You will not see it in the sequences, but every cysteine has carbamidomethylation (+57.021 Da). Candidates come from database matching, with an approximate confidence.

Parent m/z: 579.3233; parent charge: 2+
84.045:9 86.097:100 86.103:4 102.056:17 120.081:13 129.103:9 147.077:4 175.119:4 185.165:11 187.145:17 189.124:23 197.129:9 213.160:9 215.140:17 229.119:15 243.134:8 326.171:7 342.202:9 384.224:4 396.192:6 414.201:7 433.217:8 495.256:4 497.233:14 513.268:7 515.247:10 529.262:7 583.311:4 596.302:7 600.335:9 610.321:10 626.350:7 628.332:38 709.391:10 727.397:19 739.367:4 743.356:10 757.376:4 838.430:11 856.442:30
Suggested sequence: ITEAGGVVELVA 0.99
Mods: none; Chemical formula: C51H88N12O18; Calculated mass: 1156.6340 Da; Precursor error: -1.6 ppm; Cleavages seen: 6 of 11; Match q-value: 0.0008; From protein: Large ribosomal subunit protein uL15 (BJF96_g8253, A0A2J8FAG5); Residues: 138-149; Species: Verticillium dahliae; Precursor neutral mass: 1156.632 Da; Order taken from the database: I1-T2, E3-G6, V11-A12
Ion assignments:
84.045 9 imm. E-18
86.097 100 imm. L/I
86.103 4 unassigned
102.056 17 imm. E
120.081 13 unassigned
129.103 9 unassigned
147.077 4 unassigned
175.119 4 unassigned
185.165 11 internal LV-28
187.145 17 a2
189.124 23 y2
197.129 9 b2-18
213.160 9 internal LV
215.140 17 b2
229.119 15 internal VE
243.134 8 internal EL
326.171 7 b3-18
342.202 9 internal VEL
384.224 4 unassigned
396.192 6 unassigned
414.201 7 unassigned
433.217 8 unassigned
495.256 4 unassigned
497.233 14 unassigned
513.268 7 unassigned
515.247 10 unassigned
529.262 7 b6
583.311 4 unassigned
596.302 7 unassigned
600.335 9 a7
610.321 10 b7-18
626.350 7 unassigned
628.332 38 b7
709.391 10 b8-18
727.397 19 b8
739.367 4 unassigned
743.356 10 unassigned
757.376 4 unassigned
838.430 11 b9-18
856.442 30 b9

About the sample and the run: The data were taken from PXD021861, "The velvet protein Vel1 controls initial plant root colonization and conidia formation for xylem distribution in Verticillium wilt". Species of origin: Verticillium dahliae JR2. Experimental condition: strain: JR2; material: mycelium; medium: potato dextrose medium; time: 72 h growth; extract: GFP-Trap affinity pull-down. The enzyme used for digestion was trypsin. Mass spectrometer: Q Exactive HF. Charge deconvolution was applied to those fragments whose charge was readable.